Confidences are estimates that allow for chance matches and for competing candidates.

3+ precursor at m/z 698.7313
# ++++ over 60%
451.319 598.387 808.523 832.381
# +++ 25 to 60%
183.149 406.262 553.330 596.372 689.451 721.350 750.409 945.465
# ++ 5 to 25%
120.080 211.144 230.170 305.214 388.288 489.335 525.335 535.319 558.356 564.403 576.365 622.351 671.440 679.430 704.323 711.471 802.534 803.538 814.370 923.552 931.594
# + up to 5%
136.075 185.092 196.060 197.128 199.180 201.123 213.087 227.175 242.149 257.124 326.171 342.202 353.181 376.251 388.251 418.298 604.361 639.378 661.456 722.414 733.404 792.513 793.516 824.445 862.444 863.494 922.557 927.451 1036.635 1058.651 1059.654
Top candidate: (+304.21)-TFC(+47.98)QLILDPIFK(+304.21) (90%)
Calculated monoisotopic mass: 2093.1728 Da
Precursor mass error: -0.3 ppm
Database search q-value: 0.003
Neutral mass: 2093.172 Da
Residues whose order the peaks leave open: none
Peak labels: imm. F (120.080); internal PI-CO (183.149); internal DP-CO (185.092); internal LI-CO (199.180); internal PI (211.144); internal DP (213.087); internal LI (227.175); internal QL (242.149); whole tag (305.214); internal LDP (326.171); internal ILD (342.202); b1 (406.262); y1 (451.319); a2 (525.335); b2-H2O (535.319); b2 (553.330); y2 (598.387); b3 (704.323); y3 (711.471); y4 (808.523); b4-H2O (814.370); b4 (832.381); y5 (923.552); b5-H2O (927.451); b5 (945.465); y6 (1036.635)

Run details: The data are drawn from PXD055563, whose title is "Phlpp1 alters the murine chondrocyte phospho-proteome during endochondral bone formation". The origin of the sample is Mus musculus. Sample conditions: material: chondrocytes; extract: total protein (unenriched); fraction: 04. Cleavage enzyme: trypsin. What were the spectra measured on? Orbitrap Fusion Lumos.